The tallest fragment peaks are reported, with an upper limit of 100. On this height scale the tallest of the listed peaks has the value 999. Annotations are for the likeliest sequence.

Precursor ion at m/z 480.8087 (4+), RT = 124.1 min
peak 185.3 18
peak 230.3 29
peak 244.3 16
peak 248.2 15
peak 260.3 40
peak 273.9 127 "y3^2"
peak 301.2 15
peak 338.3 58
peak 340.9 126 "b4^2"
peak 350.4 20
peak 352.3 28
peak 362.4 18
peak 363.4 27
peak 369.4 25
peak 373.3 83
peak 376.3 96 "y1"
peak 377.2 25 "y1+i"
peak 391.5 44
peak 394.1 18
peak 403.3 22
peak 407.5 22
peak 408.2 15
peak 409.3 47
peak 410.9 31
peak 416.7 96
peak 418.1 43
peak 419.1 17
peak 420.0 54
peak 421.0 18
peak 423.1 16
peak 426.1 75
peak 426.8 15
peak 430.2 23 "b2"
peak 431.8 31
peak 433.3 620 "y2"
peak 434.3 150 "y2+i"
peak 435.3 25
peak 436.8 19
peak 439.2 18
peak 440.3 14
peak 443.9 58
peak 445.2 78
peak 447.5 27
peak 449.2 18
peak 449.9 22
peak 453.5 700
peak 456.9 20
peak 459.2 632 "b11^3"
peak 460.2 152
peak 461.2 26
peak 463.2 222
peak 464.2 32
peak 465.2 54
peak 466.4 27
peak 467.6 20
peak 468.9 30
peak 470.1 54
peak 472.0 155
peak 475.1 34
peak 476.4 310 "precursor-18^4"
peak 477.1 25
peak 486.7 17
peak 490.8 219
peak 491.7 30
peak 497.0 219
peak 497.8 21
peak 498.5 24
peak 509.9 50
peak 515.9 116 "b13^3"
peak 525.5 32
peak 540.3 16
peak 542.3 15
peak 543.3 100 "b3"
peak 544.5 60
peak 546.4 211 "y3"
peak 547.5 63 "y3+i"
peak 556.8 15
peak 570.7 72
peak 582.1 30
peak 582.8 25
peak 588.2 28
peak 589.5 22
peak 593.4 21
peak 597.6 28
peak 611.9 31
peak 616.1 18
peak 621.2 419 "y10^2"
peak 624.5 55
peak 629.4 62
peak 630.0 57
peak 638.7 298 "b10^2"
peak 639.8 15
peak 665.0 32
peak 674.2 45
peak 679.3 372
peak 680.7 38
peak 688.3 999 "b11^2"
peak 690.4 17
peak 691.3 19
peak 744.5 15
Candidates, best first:
1. [+229.1629]-VTIHTARPGIVIGK[+229.1629]: 99%
Modified residues: a TMT 6/10/11-plex tag on the N-terminus and a TMT 6/10/11-plex tag on K14
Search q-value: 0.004

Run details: The digesting enzyme was trypsin. Instrument and fragmentation method: Orbitrap Fusion Lumos, CID. Fragment tolerance: 0.5 m/z.